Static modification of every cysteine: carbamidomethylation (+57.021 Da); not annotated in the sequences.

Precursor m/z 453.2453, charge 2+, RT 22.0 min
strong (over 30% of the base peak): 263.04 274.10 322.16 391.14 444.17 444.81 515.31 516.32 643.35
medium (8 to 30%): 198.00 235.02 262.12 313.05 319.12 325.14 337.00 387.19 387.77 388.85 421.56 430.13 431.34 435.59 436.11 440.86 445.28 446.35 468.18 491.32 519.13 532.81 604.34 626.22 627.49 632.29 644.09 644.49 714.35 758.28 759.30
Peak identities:
m/z 274.10: y2
m/z 387.19: y3
m/z 515.31: y5
m/z 643.35: y6
m/z 322.16: y6++
m/z 758.28: y7
m/z 263.04: b2
m/z 391.14: b3
m/z 519.13: b5
m/z 632.29: b6
m/z 430.13: b4-H2O
m/z 714.35: b7-NH3
m/z 235.02: a2
m/z 444.17: parent-H2O++
m/z 516.32: y5 M+1
m/z 759.30: y7 M+1
Call: FN(+0.98)QGAIVR (95%)
PTMs: deamidation on N2
Elemental formula: C40H64N12O12
Mass error: -0.7 ppm
Bond coverage: 5 of 7
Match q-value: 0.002
From protein: Galectin (A0AAU7BBE0)
Measured neutral mass: 904.476 Da
Residues the ladder does not order: G4-A5, V7-R8

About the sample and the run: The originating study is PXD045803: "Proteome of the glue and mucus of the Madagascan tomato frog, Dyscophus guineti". Species of origin: Dyscophus guineti. Conditions of this sample: time: adult. Digestion was done with trypsin. The instrument in this experiment was Q Exactive. Fragment masses are of low resolution, good to about 0.5 m/z.